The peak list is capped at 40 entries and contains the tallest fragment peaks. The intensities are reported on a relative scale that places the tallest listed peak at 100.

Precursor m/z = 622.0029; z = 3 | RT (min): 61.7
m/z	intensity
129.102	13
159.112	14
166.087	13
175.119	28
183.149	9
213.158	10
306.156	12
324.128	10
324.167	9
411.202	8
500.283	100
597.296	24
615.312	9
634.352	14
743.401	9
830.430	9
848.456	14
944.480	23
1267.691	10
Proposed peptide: SVHSSVPLLNSKDPIDR
Assignment confidence: confident, 99%
Molecular formula: C80H134N24O27 | Calculated mass: 1862.9850 Da | Explained intensity: 80% | Bonds covered: 9 of 16 | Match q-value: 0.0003 | Organism: Homo sapiens
What each peak is: 175.119 (y1), 500.283 (y4), 615.312 (y5), 743.401 (y6), 830.430 (y7), 944.480 (y8), 1267.691 (y11), 634.352 (y11++), 324.167 (b3), 411.202 (b4), 597.296 (b6), 306.156 (b3-H2O), 159.112 (a2)

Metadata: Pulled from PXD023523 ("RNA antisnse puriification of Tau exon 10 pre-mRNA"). In terms of species, the sample is from Homo sapiens. RNA antisense purification with mass spectrometry (RAP-MS) was used to identify RNA-binding proteins that interact with Tau pre-mRNA around exon 10 in UV-crosslinked SH-SY5Y neuroblastoma cells stably expressing a Tau minigene. Pull-downs with Tau minigene-targeting probes were compared with pull-downs using GAPDH mature mRNA probes as a negative control, two replicates each. The protease used was trypsin. Tandem mass spectra were obtained on Q Exactive HF by means of HCD fragmentation.